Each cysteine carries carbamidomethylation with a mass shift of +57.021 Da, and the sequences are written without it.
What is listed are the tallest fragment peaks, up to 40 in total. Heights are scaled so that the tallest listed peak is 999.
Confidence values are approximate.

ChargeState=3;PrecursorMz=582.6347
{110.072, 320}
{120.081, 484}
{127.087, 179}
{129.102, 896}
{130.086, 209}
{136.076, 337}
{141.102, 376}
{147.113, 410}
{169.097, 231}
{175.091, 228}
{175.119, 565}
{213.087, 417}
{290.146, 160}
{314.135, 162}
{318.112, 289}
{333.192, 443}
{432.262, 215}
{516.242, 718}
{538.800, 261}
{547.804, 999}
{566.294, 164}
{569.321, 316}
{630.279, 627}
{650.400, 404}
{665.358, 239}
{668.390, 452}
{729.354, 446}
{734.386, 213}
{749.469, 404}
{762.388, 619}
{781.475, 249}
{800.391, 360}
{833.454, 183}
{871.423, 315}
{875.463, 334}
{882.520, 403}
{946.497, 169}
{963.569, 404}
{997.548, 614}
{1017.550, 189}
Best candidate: KTTSCLALAAVNPEDR
Assignment confidence: 99%
Close rivals: nothing close
Error: +2.6 ppm; Cleavages seen: 8 of 15; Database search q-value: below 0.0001; Source protein: 60S ribosomal protein L7a (DPMN_156138, A0A9D4J7A4); Protein positions: 197-212; Residues whose order the peaks leave open: K1-A7, P13-E14
Fragment ions: 516.242 is y4; 630.279 is y5; 762.388 is b7; 175.119 is y1; 729.354 is y6; 800.391 is y7; 875.463 is b8; 871.423 is y8; 734.386 is a7; 1017.550 is b10; 946.497 is b9; 290.146 is y2

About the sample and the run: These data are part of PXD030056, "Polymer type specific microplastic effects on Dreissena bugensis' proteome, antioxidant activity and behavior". Organism of origin: Dreissena rostriformis bugensis. Digestive gland lysed in urea/thiourea/CHAPS buffer, sonicated, reduced, alkylated and trypsin-digested in solution; nano-LC on PepMap C18 (50 cm) with 170 min gradient; Q Exactive HF-X data-dependent acquisition, top 15. Recorded for this sample: material: digestive gland. Proteins were digested with trypsin. Measurements were performed with Q Exactive HF-X as the instrument.